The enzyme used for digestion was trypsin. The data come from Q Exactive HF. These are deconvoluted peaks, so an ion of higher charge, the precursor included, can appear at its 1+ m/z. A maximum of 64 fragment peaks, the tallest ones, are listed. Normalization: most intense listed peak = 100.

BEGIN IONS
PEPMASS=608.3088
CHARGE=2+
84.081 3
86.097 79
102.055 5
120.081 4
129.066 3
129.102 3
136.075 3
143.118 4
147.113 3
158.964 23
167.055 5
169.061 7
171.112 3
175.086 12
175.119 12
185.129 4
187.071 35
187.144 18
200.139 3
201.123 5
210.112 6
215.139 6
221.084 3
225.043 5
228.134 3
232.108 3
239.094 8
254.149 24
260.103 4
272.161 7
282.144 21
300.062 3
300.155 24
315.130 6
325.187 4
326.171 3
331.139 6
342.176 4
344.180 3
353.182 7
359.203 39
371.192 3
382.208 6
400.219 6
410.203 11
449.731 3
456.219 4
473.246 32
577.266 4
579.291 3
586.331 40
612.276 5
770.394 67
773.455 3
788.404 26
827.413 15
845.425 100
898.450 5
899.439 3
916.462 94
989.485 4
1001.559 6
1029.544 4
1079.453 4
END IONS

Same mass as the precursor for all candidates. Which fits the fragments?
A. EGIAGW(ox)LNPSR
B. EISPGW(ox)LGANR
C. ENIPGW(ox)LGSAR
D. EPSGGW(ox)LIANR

A - EGIAGW(ox)LNPSR.

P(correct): 90%
Peak identities: y1 (175.119) | y3 (359.203) | y4 (473.246) | y5 (586.331) | y6 (788.404) | y7 (845.425) | y8 (916.462) | y9 (1029.544) | b2 (187.071) | b3 (300.155) | b4 (371.192) | y3-NH3 (342.176) | y4-NH3 (456.219) | y6-H2O (770.394) | y7-H2O (827.413) | y8-H2O (898.450) | y8-NH3 (899.439) | y8-H2O++ (449.731) | b2-H2O (169.061) | b3-H2O (282.144) | b4-H2O (353.182) | b5-H2O (410.203) | b6-H2O (612.276) | a1 (102.055) | a3 (272.161) | int. AG (129.066) | int. GI-CO (143.118) | int. GI (171.112) | int. IA (185.129) | int. LN-CO (200.139) | int. LN (228.134) | int. GW(ox)-CO (232.108) | int. GW(ox) (260.103) | int. LNP (325.187) | int. AGW(ox) (331.139) | imm(L/I) (86.097)